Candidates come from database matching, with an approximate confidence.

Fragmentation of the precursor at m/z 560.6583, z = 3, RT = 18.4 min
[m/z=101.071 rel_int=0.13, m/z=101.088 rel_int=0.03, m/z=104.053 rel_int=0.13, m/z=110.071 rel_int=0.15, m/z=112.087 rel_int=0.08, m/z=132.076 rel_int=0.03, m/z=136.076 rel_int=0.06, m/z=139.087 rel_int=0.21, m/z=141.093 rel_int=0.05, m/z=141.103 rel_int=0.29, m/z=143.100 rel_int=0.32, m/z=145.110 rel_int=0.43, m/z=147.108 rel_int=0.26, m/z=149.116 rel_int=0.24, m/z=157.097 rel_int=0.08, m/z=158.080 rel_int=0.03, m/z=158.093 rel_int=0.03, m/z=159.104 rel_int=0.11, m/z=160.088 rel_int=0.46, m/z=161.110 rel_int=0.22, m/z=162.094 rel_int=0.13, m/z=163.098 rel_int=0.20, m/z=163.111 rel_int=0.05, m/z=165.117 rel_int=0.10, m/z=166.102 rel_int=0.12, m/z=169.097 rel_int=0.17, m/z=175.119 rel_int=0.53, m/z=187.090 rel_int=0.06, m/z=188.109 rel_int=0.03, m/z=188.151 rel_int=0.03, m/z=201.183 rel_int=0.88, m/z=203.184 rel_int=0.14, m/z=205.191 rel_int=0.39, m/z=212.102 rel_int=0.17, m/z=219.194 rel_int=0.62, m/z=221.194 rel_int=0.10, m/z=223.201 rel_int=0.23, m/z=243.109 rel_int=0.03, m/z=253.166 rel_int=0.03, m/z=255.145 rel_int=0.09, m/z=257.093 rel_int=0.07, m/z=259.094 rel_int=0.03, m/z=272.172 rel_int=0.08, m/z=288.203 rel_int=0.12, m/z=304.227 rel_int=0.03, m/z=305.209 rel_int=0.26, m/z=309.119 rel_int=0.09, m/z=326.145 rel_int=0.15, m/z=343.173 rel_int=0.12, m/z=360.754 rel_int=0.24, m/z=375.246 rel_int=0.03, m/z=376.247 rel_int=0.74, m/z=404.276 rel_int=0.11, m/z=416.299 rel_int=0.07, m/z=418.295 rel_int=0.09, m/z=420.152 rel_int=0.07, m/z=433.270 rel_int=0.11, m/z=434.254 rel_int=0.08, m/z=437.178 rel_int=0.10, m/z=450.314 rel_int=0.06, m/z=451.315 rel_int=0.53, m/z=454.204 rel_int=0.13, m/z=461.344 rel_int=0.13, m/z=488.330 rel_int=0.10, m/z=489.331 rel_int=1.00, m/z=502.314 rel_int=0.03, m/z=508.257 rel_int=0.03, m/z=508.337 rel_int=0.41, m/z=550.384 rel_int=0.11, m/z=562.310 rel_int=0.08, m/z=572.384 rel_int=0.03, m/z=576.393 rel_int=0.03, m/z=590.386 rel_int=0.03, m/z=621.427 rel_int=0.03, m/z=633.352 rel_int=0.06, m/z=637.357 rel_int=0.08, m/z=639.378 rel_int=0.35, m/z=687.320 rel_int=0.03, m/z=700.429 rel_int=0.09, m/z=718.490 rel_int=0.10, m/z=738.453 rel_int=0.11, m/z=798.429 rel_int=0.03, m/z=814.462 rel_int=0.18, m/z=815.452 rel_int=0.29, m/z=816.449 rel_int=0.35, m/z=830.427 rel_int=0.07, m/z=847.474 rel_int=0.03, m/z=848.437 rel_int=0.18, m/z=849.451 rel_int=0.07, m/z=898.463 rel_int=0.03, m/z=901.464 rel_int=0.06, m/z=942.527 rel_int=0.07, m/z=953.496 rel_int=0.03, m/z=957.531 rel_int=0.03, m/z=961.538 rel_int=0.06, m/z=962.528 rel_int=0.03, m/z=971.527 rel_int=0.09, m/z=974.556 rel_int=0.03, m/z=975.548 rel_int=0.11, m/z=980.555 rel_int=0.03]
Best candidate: [iTRAQ8plex]-AIPNNQVMGK[iTRAQ8plex]
Conf.: 0.90
Formula: C59[13C]14H126N20[15N]2O20S; Calculated mass: 1678.9650 Da; Error: -7.1 ppm; Intensity explained: 29%; Bond coverage: 8 of 9; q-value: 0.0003; Protein match: Endothelial differentiation-related factor 1 (A0A3Q1FFA6); Position in protein: 114-123; Protein's organism: Acanthochromis polyacanthus; Neutral mass: 1678.953 Da
Assignments: [(101.071, "Imm-Q"), (104.053, "Imm-M"), (305.209, "cleaved tag"), (326.145, "internal PNN"), (376.247, "b1"), (451.315, "y1"), (454.204, "internal PNNQ"), (461.344, "a2"), (489.331, "b2"), (508.337, "y2"), (639.378, "y3"), (700.429, "b4"), (738.453, "y4"), (814.462, "b5"), (942.527, "b6"), (980.555, "y6")]

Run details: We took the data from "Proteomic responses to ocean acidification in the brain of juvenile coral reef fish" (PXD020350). The sample material stems from Acanthochromis polyacanthus. The sample: material: whole brain; time: juvenile, 5 weeks old; extract: protein, tryptic peptides, SCX fractionated; mixed channels: control and elevated CO2 (short-term, long-term, inter-generational) for sensitive and tolerant parental phenotypes. Cleaved with trypsin. The instrument was Q Exactive HF.